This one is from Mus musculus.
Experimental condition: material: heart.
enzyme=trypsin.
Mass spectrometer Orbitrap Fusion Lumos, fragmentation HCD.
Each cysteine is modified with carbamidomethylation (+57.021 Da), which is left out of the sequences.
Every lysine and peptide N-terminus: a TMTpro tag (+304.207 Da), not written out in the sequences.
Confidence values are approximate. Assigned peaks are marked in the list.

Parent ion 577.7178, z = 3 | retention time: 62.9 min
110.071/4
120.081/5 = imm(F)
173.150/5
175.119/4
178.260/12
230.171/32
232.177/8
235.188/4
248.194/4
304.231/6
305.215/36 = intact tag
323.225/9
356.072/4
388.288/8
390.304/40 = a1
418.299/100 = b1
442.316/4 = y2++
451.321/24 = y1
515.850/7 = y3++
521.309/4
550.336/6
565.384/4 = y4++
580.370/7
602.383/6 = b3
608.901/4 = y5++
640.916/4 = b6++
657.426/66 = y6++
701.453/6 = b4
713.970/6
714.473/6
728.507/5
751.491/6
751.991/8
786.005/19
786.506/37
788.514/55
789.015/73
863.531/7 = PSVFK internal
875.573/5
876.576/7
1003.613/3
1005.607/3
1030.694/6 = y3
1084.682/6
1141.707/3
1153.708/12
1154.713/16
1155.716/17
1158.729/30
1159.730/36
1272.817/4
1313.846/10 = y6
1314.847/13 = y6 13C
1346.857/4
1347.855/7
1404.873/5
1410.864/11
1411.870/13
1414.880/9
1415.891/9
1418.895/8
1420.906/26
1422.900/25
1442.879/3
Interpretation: LPSVFKK
Certainty: 99%
Mods: only the fixed ones
Elemental formula: C64[13C]21H142N12[15N]6O18
Theoretical neutral mass: 1730.1276 Da
Precursor error: +2.3 ppm
Precursor neutral mass: 1730.132 Da